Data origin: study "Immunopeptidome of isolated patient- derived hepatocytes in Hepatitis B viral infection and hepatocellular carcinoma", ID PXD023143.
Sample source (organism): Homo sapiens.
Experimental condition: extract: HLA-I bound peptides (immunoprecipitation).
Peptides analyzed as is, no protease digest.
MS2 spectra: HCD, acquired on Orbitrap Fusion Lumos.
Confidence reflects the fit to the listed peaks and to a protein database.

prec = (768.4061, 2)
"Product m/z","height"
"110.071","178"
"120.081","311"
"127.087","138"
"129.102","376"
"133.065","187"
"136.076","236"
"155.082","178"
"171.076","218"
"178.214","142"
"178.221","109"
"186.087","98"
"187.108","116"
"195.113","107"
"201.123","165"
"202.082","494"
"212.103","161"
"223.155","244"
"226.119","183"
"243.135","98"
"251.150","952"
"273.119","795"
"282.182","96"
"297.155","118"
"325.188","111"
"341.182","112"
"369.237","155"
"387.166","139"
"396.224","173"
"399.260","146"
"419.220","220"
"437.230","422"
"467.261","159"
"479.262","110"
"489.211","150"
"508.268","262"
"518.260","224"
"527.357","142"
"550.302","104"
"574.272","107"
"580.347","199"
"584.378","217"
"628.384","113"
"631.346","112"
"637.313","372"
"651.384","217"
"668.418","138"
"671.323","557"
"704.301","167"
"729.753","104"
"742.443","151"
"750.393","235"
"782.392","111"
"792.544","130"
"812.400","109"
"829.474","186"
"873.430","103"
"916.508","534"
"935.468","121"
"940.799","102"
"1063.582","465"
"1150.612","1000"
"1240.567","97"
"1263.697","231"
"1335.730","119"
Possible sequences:
- SNALSFSSSAGPGLLK, probability 99%
Modified residues: none; Molecular formula: C67H110N18O23; Matched intensity: 37%; Bonds covered: 9 of 15; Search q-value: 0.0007; Protein: Keratin, type II cytoskeletal 7 (KRT7, P08729); Protein positions: 438-453
Matched peaks: 1150.612 is y12 | 273.119 is b3 | 916.508 is y10 | 202.082 is b2 | 1063.582 is y11 | 129.102 is y1-H2O | 120.081 is immonium F | 1263.697 is y13 | 584.378 is y6 | 829.474 is y9 | 226.119 is AGP internal | 212.103 is GPG internal | 742.443 is y8 | 527.357 is y5 | 325.188 is GPGL internal